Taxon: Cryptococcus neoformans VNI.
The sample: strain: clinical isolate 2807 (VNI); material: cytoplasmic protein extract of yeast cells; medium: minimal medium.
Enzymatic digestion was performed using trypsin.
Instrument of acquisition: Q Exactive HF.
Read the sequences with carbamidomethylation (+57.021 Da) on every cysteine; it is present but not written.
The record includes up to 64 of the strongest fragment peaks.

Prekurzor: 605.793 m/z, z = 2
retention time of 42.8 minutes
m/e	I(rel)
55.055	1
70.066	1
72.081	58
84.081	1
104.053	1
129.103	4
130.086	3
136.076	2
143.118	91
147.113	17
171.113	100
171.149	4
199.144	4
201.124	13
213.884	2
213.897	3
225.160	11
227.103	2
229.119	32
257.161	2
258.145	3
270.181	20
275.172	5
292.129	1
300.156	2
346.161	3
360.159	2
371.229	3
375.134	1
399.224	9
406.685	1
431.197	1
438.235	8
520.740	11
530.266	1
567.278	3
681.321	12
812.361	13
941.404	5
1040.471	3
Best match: AVVEMNEYQK, 99%
Mods: none
Chemical formula: C52H83N13O18S
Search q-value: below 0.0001
Protein match: UDP-glucose 6-dehydrogenase (CNAG_04969, J9VR87)
Precursor neutral mass: 1209.571 Da
Peak annotations: 72.081 V immonium, 84.081 K-NH3 immonium, 104.053 M immonium, 129.103 y1-H2O, 130.086 y1-NH3, 136.076 Y immonium, 143.118 a2, 147.113 y1, 171.113 b2, 171.149 int. VV-CO, 199.144 int. VV, 201.124 int. VE-CO, 229.119 int. VE, 257.161 y2-H2O, 258.145 y2-NH3, 270.181 b3, 275.172 y2, 292.129 int. YQ, 360.159 int. VEM, 371.229 a4, 375.134 int. EMN, 399.224 b4, 406.685 y6 2+, 438.235 y3, 520.740 y8 2+, 530.266 b5, 567.278 y4, 681.321 y5, 812.361 y6, 941.404 y7, 1040.471 y8